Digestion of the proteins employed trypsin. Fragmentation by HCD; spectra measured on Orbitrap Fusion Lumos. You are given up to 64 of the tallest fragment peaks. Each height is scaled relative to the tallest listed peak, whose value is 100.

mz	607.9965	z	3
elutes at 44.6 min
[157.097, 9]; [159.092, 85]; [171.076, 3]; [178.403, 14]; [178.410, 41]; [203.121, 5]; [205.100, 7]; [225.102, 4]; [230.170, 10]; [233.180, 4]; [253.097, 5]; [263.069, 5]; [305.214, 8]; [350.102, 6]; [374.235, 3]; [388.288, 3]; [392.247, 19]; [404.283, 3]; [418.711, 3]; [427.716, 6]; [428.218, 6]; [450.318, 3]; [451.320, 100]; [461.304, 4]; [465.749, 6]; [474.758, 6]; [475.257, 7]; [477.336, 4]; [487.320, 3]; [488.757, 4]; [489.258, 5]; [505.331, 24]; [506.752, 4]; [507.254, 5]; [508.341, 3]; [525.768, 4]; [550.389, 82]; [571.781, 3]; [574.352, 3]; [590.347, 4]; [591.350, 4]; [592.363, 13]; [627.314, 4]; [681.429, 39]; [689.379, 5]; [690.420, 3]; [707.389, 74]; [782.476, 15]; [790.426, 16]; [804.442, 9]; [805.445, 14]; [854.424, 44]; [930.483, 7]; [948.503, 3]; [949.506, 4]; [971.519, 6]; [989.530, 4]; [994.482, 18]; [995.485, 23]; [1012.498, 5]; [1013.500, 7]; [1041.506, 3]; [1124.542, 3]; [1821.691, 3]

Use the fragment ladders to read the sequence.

For precursor m/z 607.9965 and charge 3+: neutral mass 1820.968 Da.

y series | from C-terminus | start H2O + H+ (19.018):
y1 451.320: +432.302 = K(+304.21)
y2 550.389: +99.069 = V
y3 681.429: +131.040 = M
y4 782.476: +101.047 = T
From: last y ion; to: whole peptide (MH+); difference: 1039.50 = an unread stretch

b-ion series, N-terminus onward, starting at 1.007 (a proton):
b1 392.247: +391.240 = S with the terminal +304.21
b2 505.331: +113.084 = L/I
b3 592.363: +87.032 = S
b4 707.389: +115.026 = D
b5 854.424: +147.035 = M(+15.99)

From b 854.424, y 782.476 and the neutral mass: 186.08 = W

Match: [+304.2071]-SISDM[+15.9949]WTMVK[+304.2071], calculated mass 1820.966 Da. The masses do not tell L from I, so that choice is not read from the ladders.

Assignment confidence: very strong
Explained peaks: 159.092 is immonium W | 263.069 is internal-DM[+15.9949] | 305.214 is whole tag | 350.102 is internal-SDM[+15.9949] | 392.247 is b1 | 451.320 is y1 | 477.336 is a2 | 487.320 is b2-H2O | 505.331 is b2 | 550.389 is y2 | 574.352 is b3-H2O | 592.363 is b3 | 681.429 is y3 | 689.379 is b4-H2O | 707.389 is b4 | 782.476 is y4 | 790.426 is b5-CH4SO | 854.424 is b5